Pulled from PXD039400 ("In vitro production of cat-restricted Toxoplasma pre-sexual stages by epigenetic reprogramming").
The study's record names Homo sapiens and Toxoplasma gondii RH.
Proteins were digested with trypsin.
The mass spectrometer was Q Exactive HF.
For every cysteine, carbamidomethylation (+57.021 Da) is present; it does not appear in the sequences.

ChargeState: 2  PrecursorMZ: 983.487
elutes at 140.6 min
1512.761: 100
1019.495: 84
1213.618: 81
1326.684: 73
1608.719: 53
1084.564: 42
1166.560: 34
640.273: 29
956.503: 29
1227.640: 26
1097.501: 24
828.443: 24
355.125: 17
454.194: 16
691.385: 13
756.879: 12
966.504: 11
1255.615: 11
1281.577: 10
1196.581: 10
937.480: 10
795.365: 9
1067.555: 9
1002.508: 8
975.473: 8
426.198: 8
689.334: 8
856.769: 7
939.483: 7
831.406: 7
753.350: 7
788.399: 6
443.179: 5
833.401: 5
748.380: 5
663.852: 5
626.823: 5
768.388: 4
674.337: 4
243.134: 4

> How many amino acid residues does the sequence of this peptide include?
15 residues.

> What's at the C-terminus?
Arginine [R].

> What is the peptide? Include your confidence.
(-17.03)-QNEVWLEQQHQQFLR
Conf.: 0.99

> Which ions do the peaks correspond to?
691.385 → y5
828.443 → y6
956.503 → y7
1084.564 → y8
1213.618 → y9
1326.684 → y10
663.852 → y10^2
1512.761 → y11
756.879 → y11^2
355.125 → b3
454.194 → b4
640.273 → b5
753.350 → b6
939.483 → y7-NH3
1067.555 → y8-NH3
1196.581 → y9-NH3
748.380 → y11-NH3^2
426.198 → a4
243.134 → internal LE